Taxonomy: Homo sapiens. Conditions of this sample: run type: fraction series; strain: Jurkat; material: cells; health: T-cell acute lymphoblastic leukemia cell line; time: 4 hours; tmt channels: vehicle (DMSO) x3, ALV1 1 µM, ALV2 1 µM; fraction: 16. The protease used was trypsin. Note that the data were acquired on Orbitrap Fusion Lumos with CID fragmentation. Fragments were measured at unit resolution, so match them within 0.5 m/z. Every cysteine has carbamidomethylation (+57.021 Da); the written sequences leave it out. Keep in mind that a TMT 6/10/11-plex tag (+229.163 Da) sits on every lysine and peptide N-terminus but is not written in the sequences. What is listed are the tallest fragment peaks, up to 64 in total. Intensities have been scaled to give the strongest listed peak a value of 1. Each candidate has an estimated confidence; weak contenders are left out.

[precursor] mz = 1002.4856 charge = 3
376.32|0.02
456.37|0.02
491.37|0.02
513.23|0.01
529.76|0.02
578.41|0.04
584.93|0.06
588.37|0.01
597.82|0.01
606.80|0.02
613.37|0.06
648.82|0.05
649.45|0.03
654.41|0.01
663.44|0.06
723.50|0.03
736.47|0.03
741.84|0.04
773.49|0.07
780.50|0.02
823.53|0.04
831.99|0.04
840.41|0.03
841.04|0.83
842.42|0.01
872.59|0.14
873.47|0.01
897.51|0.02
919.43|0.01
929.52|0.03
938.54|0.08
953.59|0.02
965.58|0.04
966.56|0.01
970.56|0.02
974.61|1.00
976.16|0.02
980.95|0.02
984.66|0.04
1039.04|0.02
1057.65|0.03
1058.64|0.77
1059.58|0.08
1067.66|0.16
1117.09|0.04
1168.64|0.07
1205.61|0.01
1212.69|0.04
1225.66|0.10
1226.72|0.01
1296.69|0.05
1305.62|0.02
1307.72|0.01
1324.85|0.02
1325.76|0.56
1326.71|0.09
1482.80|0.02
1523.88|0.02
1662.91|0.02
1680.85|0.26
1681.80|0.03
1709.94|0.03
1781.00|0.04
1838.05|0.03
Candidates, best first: unidentified